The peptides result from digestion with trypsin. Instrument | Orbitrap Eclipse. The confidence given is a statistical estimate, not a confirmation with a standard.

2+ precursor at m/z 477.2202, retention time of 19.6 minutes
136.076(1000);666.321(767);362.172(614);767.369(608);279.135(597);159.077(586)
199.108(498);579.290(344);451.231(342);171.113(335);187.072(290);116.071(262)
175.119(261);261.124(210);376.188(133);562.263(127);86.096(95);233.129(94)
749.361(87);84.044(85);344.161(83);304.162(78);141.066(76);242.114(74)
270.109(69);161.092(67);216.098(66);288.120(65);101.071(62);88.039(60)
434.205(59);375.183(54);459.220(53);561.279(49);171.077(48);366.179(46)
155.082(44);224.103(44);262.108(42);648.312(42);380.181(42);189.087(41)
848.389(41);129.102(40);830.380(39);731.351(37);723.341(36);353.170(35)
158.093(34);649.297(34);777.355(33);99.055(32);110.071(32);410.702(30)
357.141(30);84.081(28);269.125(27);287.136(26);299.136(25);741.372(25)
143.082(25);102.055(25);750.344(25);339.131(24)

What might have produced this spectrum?
DATSQFER
Probability: 0.99

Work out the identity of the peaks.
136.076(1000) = ?;666.321(767) = y5+;362.172(614) = ?;767.369(608) = y6+;279.135(597) = ?;159.077(586) = a2+
199.108(498) = ?;579.290(344) = y4+;451.231(342) = y3+;171.113(335) = ?;187.072(290) = b2+;116.071(262) = ?
175.119(261) = y1+;261.124(210) = ?;376.188(133) = ?;562.263(127) = y4-NH3+;86.096(95) = ?;233.129(94) = ?
749.361(87) = y6-H2O+;84.044(85) = Imm-E-H2O;344.161(83) = ?;304.162(78) = y2+;141.066(76) = ?;242.114(74) = ?
270.109(69) = b3-H2O+;161.092(67) = internal TS-CO;216.098(66) = internal SQ;288.120(65) = b3+;101.071(62) = Imm-Q;88.039(60) = a1+
434.205(59) = y3-NH3+;375.183(54) = y6-H2O++;459.220(53) = ?;561.279(49) = y4-H2O+;171.077(48) = internal TS-H2O;366.179(46) = ?
155.082(44) = ?;224.103(44) = ?;262.108(42) = ?;648.312(42) = y5-H2O+;380.181(42) = ?;189.087(41) = internal TS
848.389(41) = ?;129.102(40) = ?;830.380(39) = ?;731.351(37) = ?;723.341(36) = ?;353.170(35) = ?
158.093(34) = y1-NH3+;649.297(34) = y5-NH3+;777.355(33) = ?;99.055(32) = ?;110.071(32) = ?;410.702(30) = y7-H2O++
357.141(30) = b4-H2O+;84.081(28) = ?;269.125(27) = ?;287.136(26) = y2-NH3+;299.136(25) = ?;741.372(25) = ?
143.082(25) = ?;102.055(25) = Imm-E;750.344(25) = y6-NH3+;339.131(24) = ?

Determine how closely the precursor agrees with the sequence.
The calculated m/z equals 477.2198; accordingly, the error equals +0.9 ppm.